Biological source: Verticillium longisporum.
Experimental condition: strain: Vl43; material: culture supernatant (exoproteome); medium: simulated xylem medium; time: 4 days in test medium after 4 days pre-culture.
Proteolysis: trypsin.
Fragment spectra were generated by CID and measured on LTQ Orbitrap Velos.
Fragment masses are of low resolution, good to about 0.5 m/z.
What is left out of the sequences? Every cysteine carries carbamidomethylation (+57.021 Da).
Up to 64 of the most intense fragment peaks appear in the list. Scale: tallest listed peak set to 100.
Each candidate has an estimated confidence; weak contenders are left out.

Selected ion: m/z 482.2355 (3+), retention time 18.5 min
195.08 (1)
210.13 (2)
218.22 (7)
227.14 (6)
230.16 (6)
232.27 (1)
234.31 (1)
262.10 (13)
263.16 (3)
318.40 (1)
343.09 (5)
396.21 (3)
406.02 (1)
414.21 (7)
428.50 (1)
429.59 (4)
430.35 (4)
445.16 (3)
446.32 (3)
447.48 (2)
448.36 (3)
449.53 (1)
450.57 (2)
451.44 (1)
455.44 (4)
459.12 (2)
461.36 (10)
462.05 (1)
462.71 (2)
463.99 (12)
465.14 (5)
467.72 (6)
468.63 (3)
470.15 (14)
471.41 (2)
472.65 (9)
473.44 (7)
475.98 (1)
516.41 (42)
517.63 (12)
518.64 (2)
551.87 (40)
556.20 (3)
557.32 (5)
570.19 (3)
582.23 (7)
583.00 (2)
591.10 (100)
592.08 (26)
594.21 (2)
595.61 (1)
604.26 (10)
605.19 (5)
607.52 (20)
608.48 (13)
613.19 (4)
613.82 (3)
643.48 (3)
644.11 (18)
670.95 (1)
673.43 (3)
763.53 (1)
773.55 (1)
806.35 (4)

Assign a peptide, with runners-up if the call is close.
SAALAGDYQQHAGR [confident]

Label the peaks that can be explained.
230.16,b3
343.09,b4
396.21,b5-H2O
414.21,b5
516.41,y9²⁺
551.87,y10²⁺
607.52,b12²⁺
644.11,y12²⁺

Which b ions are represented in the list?
b3, b4, b5 and b12.

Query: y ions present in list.
y9, y10 and y12.

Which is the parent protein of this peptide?
Carboxylesterase type B domain-containing protein (BN1723_007262, A0A0G4NK44), residues 760 to 773; number of other genes with the same peptide: 3.

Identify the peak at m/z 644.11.
The signal at m/z 644.11 is annotated y12²⁺: the last 12 residues (ALAGDYQQHAGR), charge 2+.